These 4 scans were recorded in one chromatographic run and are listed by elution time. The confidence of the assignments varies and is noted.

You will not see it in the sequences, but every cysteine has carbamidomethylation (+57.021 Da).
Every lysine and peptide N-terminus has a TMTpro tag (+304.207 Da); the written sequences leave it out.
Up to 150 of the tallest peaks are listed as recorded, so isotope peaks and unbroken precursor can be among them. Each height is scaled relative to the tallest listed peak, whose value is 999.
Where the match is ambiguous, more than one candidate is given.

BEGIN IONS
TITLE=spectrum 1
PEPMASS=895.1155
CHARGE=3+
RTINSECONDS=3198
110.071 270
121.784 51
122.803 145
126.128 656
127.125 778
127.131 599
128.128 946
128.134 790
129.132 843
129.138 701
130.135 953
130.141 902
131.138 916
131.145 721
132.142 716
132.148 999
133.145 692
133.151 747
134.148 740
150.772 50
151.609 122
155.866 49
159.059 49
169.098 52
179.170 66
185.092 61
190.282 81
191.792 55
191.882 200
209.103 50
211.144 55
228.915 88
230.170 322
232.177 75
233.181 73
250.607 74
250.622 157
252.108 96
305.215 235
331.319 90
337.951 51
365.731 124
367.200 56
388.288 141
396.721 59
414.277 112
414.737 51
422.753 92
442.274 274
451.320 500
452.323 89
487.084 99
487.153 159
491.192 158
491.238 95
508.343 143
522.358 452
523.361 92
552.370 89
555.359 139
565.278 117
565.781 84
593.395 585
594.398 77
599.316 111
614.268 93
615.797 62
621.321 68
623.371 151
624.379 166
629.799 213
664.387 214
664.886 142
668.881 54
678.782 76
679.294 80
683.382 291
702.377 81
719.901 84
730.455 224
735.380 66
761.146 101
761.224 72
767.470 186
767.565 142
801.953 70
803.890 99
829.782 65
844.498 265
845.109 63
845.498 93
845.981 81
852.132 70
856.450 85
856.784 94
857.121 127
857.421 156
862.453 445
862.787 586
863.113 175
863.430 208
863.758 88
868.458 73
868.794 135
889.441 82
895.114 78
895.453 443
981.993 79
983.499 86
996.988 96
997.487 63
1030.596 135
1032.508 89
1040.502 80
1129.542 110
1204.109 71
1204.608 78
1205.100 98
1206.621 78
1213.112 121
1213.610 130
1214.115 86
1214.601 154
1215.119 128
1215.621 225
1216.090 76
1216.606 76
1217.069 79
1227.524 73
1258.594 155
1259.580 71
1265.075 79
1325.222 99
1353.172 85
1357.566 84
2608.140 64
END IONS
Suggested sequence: HLS[Phospho]STSDDEPLSSVNHAAK
Estimated confidence: possible, 50%
Competing matches: HLSS[Phospho]TSDDEPLSSVNHAAK - unlikely, 25%; HLSST[Phospho]SDDEPLSSVNHAAK - unlikely, 10%; HLSSTS[Phospho]DDEPLSSVNHAAK - unlikely, 10%
Peak identities under the best match: immonium H (110.071), tag reporter (126.128), tag reporter (127.125), tag reporter (127.131), tag reporter (128.128), tag reporter (128.134), tag reporter (129.132), tag reporter (129.138), tag reporter (130.135), tag reporter (130.141), tag reporter (131.138), tag reporter (131.145), tag reporter (132.142), tag reporter (132.148), tag reporter (133.145), tag reporter (133.151), tag reporter (134.148), int. HA (209.103), int. PL (211.144), int. NH (252.108), intact tag (305.215), y4++ (365.731), a1+ (414.277), y5++ (422.753), b1+ (442.274), y1+ (451.320), y1+ isotope (452.323), y2+ (522.358), y2+ isotope (523.361), b2+ (555.359), b8-H3PO4++ (565.278), b8-H3PO4++ isotope (565.781), y3+ (593.395), y3+ isotope (594.398), b8++ (614.268), b3-H3PO4+ (624.379), b9-H3PO4++ (629.799), y10++ (664.387), y10++ isotope (664.886), b9++ (678.782), y11-H2O++ (719.901), y4+ (730.455), y5+ (844.498), y5+ isotope (845.498), precursor-H3PO4+++ (862.453), precursor-H3PO4+++ isotope (862.787), precursor-NH3+++ (889.441), precursor+++ (895.114), b16-H3PO4++ (996.988), b16-H3PO4++ isotope (997.487), y7+ (1030.596), b17-H3PO4++ (1032.508), b8-H3PO4+ (1129.542), b8+ (1227.524), b9-H3PO4+ (1258.594)

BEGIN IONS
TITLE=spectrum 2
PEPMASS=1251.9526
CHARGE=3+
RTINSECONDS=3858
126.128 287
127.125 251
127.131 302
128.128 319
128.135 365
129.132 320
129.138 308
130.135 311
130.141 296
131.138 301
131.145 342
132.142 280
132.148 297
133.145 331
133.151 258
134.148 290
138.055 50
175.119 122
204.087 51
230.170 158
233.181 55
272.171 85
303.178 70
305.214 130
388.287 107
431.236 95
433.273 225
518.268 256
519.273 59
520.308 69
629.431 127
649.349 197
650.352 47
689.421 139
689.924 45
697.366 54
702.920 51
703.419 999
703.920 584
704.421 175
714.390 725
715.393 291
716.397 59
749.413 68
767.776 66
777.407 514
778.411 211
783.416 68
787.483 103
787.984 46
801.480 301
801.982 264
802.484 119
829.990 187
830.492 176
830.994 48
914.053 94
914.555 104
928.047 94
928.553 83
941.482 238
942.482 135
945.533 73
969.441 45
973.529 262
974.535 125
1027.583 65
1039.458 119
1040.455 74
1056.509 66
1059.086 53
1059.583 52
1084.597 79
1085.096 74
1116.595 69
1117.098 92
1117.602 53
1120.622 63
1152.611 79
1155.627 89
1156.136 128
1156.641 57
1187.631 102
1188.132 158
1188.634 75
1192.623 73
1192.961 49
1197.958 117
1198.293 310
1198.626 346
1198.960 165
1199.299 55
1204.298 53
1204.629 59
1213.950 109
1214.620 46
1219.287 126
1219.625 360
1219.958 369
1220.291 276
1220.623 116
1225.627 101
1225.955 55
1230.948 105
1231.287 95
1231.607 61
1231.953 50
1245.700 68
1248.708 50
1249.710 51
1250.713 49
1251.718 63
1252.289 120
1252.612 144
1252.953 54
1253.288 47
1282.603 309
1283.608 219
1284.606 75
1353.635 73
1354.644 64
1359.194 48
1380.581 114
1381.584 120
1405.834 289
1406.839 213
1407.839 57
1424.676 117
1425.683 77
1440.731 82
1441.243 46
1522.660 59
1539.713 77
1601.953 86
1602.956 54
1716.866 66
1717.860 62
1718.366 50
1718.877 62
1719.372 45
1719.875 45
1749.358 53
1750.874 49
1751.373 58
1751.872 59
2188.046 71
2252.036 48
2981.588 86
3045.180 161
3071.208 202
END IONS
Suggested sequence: QSEQPVKPVGPVM[Oxidation]DDAAPEDSAS[Phospho]PVSQQR
Estimated confidence: confident, 99%
Formula: C143[13C]14H256N39[15N]4O58PS | Precursor error: +3.9 ppm | Matched intensity: 74% | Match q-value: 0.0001 | Residues the ladder does not order: P5-V6, P8-V9, P11-V12, M13-D14, P18-D20, S21-S23, P24-V25
Peak identities: tag reporter (126.128), tag reporter (127.125), tag reporter (127.131), tag reporter (128.128), tag reporter (128.135), tag reporter (129.132), tag reporter (129.138), tag reporter (130.135), tag reporter (130.141), tag reporter (131.138), tag reporter (131.145), tag reporter (132.142), tag reporter (132.148), tag reporter (133.145), tag reporter (133.151), tag reporter (134.148), y1+ (175.119), y2+ (303.178), intact tag (305.214), y3+ (431.236), b1+ (433.273), y4+ (518.268), y4+ isotope (519.273), b2+ (520.308), int. PVK (629.431), b3+ (649.349), b3+ isotope (650.352), y6-NH3+ (697.366), b7++ (703.419), b7++ isotope (703.920), b7++ 2nd isotope (704.421), y6+ (714.390), y6+ isotope (715.393), y6+ 2nd isotope (716.397), a4+ (749.413), b4+ (777.407), b4+ isotope (778.411), y7-H3PO4+ (783.416), b9++ (801.480), b9++ isotope (801.982), b9++ 2nd isotope (802.484), b10++ (829.990), b10++ isotope (830.492), b10++ 2nd isotope (830.994), b12++ (928.047), b12++ isotope (928.553), y9-H3PO4+ (941.482), y9-H3PO4+ isotope (942.482), a6+ (945.533), b6+ (973.529), b6+ isotope (974.535), y9+ (1039.458), y9+ isotope (1040.455), y10-H3PO4+ (1056.509), b14++ (1059.086), b14++ isotope (1059.583), b15++ (1116.595), b15++ isotope (1117.098), b15++ 2nd isotope (1117.602), b17++ (1187.631), b17++ isotope (1188.132), b17++ 2nd isotope (1188.634), precursor-H3PO4+++ (1219.287), precursor-H3PO4+++ isotope (1219.625), precursor-H3PO4+++ 2nd isotope (1219.958), precursor-H3PO4+++ 3rd isotope (1220.291), y12-H3PO4+ (1282.603), y12-H3PO4+ isotope (1283.608), y12-H3PO4+ 2nd isotope (1284.606), y13-H3PO4+ (1353.635), y13-H3PO4+ isotope (1354.644), y12+ (1380.581), y12+ isotope (1381.584), b7+ (1405.834), b7+ isotope (1406.839), b7+ 2nd isotope (1407.839), y14-H3PO4+ (1424.676), y14-H3PO4+ isotope (1425.683), y14+ (1522.660), y15-H3PO4+ (1539.713), b9+ (1601.953), b9+ isotope (1602.956)

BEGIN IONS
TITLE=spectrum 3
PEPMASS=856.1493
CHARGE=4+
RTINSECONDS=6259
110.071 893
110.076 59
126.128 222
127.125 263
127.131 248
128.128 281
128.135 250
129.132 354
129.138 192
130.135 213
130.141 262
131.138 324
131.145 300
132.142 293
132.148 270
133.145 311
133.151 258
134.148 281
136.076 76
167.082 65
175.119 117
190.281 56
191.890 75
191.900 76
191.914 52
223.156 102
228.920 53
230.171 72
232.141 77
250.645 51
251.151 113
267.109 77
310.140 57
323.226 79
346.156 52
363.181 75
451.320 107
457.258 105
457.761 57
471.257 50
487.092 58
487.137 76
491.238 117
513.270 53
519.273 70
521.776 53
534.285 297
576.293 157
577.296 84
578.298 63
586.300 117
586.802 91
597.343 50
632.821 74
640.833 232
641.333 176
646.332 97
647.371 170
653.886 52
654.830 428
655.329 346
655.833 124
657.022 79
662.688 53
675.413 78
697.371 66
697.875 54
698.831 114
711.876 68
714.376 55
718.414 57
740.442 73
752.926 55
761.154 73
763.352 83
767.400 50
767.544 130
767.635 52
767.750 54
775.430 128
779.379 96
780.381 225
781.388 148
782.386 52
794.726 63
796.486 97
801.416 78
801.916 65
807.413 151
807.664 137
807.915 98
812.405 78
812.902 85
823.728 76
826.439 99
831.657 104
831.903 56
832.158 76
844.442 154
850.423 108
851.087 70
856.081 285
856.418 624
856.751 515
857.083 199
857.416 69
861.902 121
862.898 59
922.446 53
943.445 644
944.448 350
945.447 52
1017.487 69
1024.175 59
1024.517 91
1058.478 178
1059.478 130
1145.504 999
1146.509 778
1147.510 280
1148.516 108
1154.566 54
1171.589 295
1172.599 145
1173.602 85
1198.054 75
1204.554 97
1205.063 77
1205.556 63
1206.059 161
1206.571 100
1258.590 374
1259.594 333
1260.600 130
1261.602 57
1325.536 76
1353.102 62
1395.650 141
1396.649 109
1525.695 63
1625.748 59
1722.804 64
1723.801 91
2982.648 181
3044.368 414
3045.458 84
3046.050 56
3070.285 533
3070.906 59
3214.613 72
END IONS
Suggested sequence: AS[Phospho]SKNDLQS[Phospho]PTEHISDYGFGGVMGR
Estimated confidence: possible, 60%
Competing matches: ASS[Phospho]KNDLQS[Phospho]PTEHISDYGFGGVMGR - possible, 40%
Peak identities under the best match: immonium H (110.071), tag reporter (126.128), tag reporter (127.125), tag reporter (127.131), tag reporter (128.128), tag reporter (128.135), tag reporter (129.132), tag reporter (129.138), tag reporter (130.135), tag reporter (130.141), tag reporter (131.138), tag reporter (131.145), tag reporter (132.142), tag reporter (132.148), tag reporter (133.145), tag reporter (133.151), tag reporter (134.148), immonium Y (136.076), y1+ (175.119), y2+ (232.141), y3-NH3+ (346.156), y3+ (363.181), y5+ (519.273), y6+ (576.293), y6+ isotope (577.296), int. PTEHI (578.298), b6-H3PO4++ (597.343), b6++ (646.332), b7-H3PO4++ (653.886), y22++++ (698.831), y8-NH3+ (763.352), y8+ (780.381), y8+ isotope (781.388), y8+ 2nd isotope (782.386), b9-H3PO4++ (801.416), b9-H3PO4++ isotope (801.916), precursor-H3PO4++++ (831.657), precursor-H3PO4++++ isotope (831.903), precursor-H3PO4++++ 2nd isotope (832.158), y16++ (861.902), y9+ (943.445), y9+ isotope (944.448), y9+ 2nd isotope (945.447), y10+ (1058.478), y10+ isotope (1059.478), y11+ (1145.504), y11+ isotope (1146.509), y11+ 2nd isotope (1147.510), y11+ 3rd isotope (1148.516), y12+ (1258.590), y12+ isotope (1259.594), y12+ 2nd isotope (1260.600), y12+ 3rd isotope (1261.602), y13+ (1395.650), y13+ isotope (1396.649), y15+ (1625.748), y16+ (1722.804), y16+ isotope (1723.801)

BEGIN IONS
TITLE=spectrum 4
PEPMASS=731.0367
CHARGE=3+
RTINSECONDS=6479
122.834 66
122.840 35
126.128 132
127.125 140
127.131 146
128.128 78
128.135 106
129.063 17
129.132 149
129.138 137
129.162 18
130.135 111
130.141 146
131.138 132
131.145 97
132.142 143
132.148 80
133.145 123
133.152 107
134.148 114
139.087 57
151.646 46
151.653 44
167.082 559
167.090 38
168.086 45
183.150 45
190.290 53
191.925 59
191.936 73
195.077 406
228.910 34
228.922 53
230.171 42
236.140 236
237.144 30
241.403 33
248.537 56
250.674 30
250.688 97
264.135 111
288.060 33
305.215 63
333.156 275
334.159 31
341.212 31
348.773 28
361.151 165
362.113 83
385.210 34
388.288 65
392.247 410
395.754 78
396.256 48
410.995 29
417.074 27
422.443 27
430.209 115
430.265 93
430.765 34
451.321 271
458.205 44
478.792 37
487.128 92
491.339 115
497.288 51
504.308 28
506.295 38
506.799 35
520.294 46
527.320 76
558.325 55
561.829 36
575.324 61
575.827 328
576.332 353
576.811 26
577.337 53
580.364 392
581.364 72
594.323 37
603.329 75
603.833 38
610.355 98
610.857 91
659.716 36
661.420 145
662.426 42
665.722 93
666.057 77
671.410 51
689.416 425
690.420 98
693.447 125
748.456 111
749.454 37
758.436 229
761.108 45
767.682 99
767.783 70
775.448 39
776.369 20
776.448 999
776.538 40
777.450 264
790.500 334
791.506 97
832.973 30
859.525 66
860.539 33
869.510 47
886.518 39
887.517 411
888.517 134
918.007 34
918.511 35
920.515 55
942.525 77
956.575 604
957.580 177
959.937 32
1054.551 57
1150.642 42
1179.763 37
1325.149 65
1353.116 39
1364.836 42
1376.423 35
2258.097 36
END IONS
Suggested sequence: SPSLSPS[Phospho]PPS[Phospho]PIEK
Estimated confidence: confident, 99%
Formula: C79[13C]14H155N17[15N]4O34P2 | Precursor error: +0.5 ppm | Matched intensity: 57% | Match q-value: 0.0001 | Residues the ladder does not order: P2-S3, P6-P8, P9-S10
Peak identities: tag reporter (126.128), tag reporter (127.125), tag reporter (127.131), tag reporter (128.128), tag reporter (128.135), tag reporter (129.132), tag reporter (129.138), tag reporter (130.135), tag reporter (130.141), tag reporter (131.138), tag reporter (131.145), tag reporter (132.142), tag reporter (132.148), tag reporter (133.145), tag reporter (133.152), tag reporter (134.148), intact tag (305.215), int. PS[Phospho]P (362.113), int. PSLS (385.210), b1+ (392.247), y4++ (395.754), y4++ isotope (396.256), y5-H3PO4++ (430.265), y5-H3PO4++ isotope (430.765), y1+ (451.321), y6-H3PO4++ (478.792), y7-H3PO4++ (527.320), b3-H2O+ (558.325), b3+ (576.332), b3+ isotope (577.337), y2+ (580.364), y2+ isotope (581.364), a4+ (661.420), a4+ isotope (662.426), b4-H2O+ (671.410), b4+ (689.416), b4+ isotope (690.420), y3+ (693.447), a5+ (748.456), a5+ isotope (749.454), b5-H2O+ (758.436), b5+ (776.448), b5+ isotope (777.450), y4+ (790.500), y4+ isotope (791.506), y5-H3PO4+ (859.525), b7-H3PO4+ (942.525), y6-H3PO4+ (956.575), y6-H3PO4+ isotope (957.580), y6+ (1054.551)

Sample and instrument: Derived from Mus musculus. The study characterises knock-in mice carrying a human autism-linked Dyrk1a frameshift mutation (I48K) and tests whether early chronic lithium treatment rescues their phenotypes. Whole-brain phospho-proteomes were compared between wild-type and mutant mice, vehicle- or lithium-treated, at postnatal day 21. Only two fraction runs are deposited, so each run likely holds several conditions. Sample details: material: whole brain; time: postnatal day 21; extract: phosphopeptide immunoaffinity enrichment. Proteolysis: trypsin. Instrument: Orbitrap Fusion (fragmentation by HCD).